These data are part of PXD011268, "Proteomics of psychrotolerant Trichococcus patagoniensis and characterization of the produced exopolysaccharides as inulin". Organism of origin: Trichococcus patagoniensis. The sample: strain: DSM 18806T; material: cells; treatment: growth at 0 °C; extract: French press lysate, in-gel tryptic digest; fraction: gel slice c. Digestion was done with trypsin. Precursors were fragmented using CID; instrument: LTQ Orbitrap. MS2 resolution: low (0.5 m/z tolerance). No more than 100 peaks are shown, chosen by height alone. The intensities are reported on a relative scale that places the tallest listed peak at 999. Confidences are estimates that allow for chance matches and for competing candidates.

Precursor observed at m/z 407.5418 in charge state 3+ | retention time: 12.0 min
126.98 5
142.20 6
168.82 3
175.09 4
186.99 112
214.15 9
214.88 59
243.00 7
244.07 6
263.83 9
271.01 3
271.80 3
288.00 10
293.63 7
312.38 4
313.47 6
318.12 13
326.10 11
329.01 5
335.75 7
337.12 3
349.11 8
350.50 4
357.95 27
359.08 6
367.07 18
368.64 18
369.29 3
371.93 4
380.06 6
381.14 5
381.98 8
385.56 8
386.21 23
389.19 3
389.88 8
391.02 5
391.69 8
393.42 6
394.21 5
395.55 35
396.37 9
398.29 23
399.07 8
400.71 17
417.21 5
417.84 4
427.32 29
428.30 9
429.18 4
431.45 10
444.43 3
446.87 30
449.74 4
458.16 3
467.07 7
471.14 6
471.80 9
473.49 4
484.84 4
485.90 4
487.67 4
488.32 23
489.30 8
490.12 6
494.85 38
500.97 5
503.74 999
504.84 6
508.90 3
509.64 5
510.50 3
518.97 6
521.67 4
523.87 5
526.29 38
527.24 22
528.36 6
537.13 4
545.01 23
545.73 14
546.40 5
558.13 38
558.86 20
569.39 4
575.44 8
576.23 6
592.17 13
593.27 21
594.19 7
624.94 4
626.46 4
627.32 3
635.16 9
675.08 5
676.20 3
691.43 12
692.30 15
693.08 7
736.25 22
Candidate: DVNRTM[+15.9949]EALR (firm)
Mods: oxidation on M6 | Calculated monoisotopic mass: 1219.5979 Da | Intensity explained: 61% | Bond coverage: 4 of 9 | Protein: Putative dehydrogenase (C8U37_11045, A0A2T5IJY0) | Position in protein: 312-321 | Species: Trichococcus patagoniensis | Observed mass: 1219.604 Da | Residues the ladder does not order: D1-V2, T5-M6, E7-R10
What each peak is: y8²⁺ 503.74; a2 186.99; b2 214.88; y8-H2O²⁺ 494.85; y7²⁺ 446.87; y4 488.32; y6 736.25; y4+i 489.30